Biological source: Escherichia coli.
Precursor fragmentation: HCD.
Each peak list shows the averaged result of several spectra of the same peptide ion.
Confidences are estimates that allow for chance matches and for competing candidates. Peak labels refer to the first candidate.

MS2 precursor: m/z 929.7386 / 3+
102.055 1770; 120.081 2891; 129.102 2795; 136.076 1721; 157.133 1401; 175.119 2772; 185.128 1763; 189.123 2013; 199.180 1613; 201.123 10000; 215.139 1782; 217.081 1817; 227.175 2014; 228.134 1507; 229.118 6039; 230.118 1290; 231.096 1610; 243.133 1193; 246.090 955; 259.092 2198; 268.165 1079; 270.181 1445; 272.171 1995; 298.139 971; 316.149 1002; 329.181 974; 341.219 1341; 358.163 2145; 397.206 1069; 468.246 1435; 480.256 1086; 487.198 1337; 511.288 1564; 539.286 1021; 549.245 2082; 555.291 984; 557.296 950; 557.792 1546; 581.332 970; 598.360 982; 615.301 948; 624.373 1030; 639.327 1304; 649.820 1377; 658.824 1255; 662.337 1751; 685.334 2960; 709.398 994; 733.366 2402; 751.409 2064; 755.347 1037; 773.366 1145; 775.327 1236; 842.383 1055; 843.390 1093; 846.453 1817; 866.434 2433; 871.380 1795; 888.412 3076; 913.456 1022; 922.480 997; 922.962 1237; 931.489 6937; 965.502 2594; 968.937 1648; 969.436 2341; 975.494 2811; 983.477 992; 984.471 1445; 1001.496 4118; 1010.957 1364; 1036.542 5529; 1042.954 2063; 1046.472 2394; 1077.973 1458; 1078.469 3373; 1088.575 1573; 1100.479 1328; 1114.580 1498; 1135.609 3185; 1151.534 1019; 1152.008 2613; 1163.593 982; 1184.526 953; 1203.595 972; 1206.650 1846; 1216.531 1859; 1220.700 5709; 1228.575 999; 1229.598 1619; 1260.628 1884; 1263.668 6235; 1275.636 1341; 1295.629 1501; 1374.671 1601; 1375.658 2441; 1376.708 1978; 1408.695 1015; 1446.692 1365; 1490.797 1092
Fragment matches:
| m/z | ion |
|---|---|
| 175.119 | y1 |
| 639.327 | y5 |
| 843.390 | y14++ |
| 229.118 | b2 |
| 358.163 | b3 |
| 487.198 | b4 |
| 201.123 | a2 |
| 102.055 | imm. E |
| 120.081 | imm. F |
| 136.076 | imm. Y |
| 230.118 | b2 M+1 |
First choice: DLEEFAM(ox)SYEESLKEESDSVFMR, 90%
Protein: Uncharacterized protein YbeL (ybeL, P0AAT9); Protein's organism: Escherichia coli